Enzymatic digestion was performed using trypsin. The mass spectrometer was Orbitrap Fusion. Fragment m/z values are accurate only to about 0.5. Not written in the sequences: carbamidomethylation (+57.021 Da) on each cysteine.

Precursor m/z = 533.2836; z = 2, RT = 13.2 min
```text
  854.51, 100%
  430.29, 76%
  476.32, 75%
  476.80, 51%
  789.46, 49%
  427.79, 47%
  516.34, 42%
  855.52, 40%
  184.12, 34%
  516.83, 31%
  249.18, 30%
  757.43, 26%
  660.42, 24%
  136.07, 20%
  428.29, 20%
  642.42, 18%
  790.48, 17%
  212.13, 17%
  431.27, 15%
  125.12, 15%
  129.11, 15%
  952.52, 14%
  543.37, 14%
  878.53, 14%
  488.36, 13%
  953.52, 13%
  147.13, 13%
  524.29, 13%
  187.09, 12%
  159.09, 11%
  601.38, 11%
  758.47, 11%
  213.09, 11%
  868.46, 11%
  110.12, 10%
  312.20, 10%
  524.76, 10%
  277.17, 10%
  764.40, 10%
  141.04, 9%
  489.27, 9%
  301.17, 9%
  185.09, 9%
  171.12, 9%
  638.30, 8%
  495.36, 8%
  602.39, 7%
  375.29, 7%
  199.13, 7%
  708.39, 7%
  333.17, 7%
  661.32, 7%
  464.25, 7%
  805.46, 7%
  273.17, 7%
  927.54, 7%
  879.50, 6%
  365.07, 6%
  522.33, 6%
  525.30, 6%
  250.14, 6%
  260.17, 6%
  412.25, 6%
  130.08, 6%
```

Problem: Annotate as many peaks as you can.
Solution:
- 129.11: y1-H2O
- 147.13: y1
- 184.12: a2
- 212.13: b2
- 333.17: y3
- 412.25: y4-H2O
- 427.79: y8^2+
- 430.29: y4
- 431.27: y4 M+1
- 476.32: y9^2+
- 495.36: a5
- 524.29: precursor-H2O^2+
- 543.37: y5
- 642.42: y6
- 757.43: y7
- 758.47: y7 M+1
- 854.51: y8
- 855.52: y8 M+1

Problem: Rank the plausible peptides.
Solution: NPPDVLPGEK, 99%

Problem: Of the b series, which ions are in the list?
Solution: b2.

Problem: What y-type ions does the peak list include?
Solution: y1, y3, y4, y5, y6, y7, y8 and y9.

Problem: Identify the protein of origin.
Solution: phenylalanine--tRNA ligase (Nmar_1489, A9A4T1), residues 126 to 135.